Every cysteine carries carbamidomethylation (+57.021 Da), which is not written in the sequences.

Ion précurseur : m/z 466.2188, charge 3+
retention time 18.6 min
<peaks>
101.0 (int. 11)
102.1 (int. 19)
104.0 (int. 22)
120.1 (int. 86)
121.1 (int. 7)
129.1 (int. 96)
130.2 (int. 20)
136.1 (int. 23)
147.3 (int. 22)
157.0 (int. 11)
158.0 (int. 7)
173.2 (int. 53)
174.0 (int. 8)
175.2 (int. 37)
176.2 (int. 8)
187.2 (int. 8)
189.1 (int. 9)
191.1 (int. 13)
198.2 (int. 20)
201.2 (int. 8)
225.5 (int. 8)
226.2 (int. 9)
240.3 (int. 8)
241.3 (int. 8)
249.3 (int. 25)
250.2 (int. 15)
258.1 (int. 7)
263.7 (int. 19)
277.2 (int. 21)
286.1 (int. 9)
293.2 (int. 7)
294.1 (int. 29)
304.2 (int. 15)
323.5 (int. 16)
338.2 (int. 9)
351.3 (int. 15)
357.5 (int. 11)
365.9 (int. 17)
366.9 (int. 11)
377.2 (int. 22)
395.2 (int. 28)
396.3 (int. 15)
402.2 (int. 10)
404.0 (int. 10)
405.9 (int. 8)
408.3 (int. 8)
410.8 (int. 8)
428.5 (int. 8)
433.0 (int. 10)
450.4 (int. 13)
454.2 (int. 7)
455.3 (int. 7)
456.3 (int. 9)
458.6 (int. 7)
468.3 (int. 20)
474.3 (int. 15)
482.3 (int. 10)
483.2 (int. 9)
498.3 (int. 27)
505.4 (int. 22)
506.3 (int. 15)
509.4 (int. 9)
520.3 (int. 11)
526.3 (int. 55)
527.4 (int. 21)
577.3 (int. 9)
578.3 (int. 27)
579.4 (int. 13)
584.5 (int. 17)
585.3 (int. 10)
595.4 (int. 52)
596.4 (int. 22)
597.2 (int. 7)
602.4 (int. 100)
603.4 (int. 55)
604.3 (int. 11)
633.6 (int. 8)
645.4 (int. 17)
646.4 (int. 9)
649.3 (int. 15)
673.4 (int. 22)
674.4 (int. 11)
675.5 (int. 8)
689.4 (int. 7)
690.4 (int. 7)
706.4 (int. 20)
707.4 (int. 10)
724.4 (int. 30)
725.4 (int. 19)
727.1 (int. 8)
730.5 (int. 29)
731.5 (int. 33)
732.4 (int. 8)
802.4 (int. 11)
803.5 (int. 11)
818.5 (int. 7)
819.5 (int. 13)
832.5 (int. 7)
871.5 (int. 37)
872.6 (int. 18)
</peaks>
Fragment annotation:
104.0  immonium M
120.1  immonium F
129.1  a(1)+
136.1  immonium Y
175.2  y(1)+
198.2  b(3)++
263.7  b(4)++
277.2  b(2)-NH3+
304.2  y(2)+
526.3  b(4)+
527.4  b(4)+ M+1
577.3  y(4)-H2O+
578.3  y(4)-NH3+
579.4  y(4)-NH3+ M+1
595.4  y(4)+
596.4  y(4)+ M+1
673.4  b(5)+
674.4  b(5)+ M+1
724.4  y(5)+
802.4  b(6)+
871.5  y(6)+
872.6  y(6)+ M+1
Proposed peptide: RHTMFEQYER [confident]
Mods: none; Chemical formula: C60H89N19O18S; Monoisotopic mass: 1395.6354 Da; Precursor error: -0.6 ppm; Cleavages seen: 6 of 9; Source protein: Uncharacterized protein (TGME49_222350, S8GJP0); Residues: 168-177; Protein's organism: Toxoplasma gondii; Measured neutral mass: 1395.635 Da; Stretches of unproven order: R1-T3, Q7-Y8

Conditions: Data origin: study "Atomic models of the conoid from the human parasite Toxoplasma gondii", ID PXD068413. Biological source: Toxoplasma gondii. The peptides come from proteins digested with trypsin. Spectrometer: Orbitrap Eclipse. Fragment m/z values are accurate only to about 0.5.